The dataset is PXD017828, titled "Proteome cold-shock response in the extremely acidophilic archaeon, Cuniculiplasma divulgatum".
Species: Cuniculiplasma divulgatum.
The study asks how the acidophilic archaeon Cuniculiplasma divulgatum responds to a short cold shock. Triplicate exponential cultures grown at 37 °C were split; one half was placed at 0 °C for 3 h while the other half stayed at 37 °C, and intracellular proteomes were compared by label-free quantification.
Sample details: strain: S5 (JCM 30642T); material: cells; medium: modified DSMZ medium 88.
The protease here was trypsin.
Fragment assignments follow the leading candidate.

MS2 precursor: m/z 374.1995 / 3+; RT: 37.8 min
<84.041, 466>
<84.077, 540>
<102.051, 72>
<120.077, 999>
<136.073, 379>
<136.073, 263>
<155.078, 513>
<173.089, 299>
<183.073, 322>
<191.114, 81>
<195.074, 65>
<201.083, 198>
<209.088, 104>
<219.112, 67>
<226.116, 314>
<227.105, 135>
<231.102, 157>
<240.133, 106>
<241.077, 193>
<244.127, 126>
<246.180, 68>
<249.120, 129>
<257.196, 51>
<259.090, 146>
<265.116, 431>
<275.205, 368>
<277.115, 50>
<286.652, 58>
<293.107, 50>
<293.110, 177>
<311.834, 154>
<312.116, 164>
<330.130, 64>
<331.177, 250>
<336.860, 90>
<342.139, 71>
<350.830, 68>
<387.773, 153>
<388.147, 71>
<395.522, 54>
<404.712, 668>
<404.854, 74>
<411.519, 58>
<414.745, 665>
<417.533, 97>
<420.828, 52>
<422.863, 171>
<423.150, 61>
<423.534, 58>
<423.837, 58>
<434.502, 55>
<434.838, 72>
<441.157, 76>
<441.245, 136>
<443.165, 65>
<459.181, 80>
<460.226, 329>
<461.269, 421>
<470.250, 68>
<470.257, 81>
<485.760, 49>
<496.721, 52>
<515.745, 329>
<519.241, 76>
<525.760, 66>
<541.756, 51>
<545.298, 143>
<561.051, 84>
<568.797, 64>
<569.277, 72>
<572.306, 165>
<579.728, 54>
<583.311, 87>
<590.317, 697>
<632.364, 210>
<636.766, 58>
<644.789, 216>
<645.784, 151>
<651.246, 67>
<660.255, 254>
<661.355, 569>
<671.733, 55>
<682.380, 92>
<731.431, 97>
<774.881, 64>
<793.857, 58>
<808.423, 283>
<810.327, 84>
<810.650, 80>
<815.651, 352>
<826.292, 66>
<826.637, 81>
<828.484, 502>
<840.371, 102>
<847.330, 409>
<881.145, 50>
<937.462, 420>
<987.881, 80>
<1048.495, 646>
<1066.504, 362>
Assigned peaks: [(246.180, "y2 +VK"), (632.364, "y5 +KEE"), (731.431, "y6 +V"), (828.484, "y7 +P"), (414.745, "y7^2"), (293.110, "b2 +YE"), (244.127, "y4-17^2"), (470.257, "y8-18^2"), (265.116, "a2"), (136.073, "imm(Y)")]
Likeliest peptide: YEPVKEEVK
Certainty: high, 90%
Calculated monoisotopic mass: 1119.5812 Da | Share of listed intensity explained: 14% | Backbone bonds with an ion: 4 of 8 | Protein: peptidylprolyl isomerase (CPM_1476, A0A1N5VTK7) | Residues: 221-229 | Species: Cuniculiplasma divulgatum